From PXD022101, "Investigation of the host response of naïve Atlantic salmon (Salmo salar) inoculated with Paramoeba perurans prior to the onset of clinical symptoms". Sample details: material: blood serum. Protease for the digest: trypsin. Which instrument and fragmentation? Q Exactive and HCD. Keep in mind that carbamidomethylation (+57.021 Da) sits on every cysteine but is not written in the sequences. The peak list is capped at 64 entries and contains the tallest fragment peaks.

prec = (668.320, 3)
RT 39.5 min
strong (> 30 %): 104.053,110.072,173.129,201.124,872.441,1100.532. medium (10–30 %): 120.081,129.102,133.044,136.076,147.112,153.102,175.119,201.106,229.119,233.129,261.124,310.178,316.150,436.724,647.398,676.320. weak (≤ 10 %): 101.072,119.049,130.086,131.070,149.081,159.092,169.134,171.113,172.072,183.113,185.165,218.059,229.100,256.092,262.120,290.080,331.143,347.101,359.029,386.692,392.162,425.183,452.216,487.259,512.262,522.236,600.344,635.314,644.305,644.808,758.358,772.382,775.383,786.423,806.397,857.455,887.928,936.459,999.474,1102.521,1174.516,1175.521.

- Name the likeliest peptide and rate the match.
  1. MPYFNIHPMPVQMNQR (prob. 0.99)

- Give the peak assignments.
  872.441,y7
104.053,Imm-M
110.072,Imm-H
1100.532,y9
136.076,Imm-Y
201.106,a2
120.081,Imm-F
676.320,y5
175.119,y1
436.724,y7(2+)
772.382,int(PYFNIH)
522.236,int(PYFN)
229.100,b2
806.397,y13(2+)
887.928,y14(2+)
101.072,Imm-Q
425.183,int(YFN)
452.216,b7(2+)
758.358,y6-17
392.162,b3
936.459,y15(2+)
512.262,int(FNIH)
775.383,y6

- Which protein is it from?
  GDH/6PGL endoplasmic bifunctional protein (LOC106582765, A0A1S3P282), residues 650 to 665.

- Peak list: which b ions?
  b2, b3 and b7.

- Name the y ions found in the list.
  y1, y5, y6, y7, y9, y13, y14 and y15.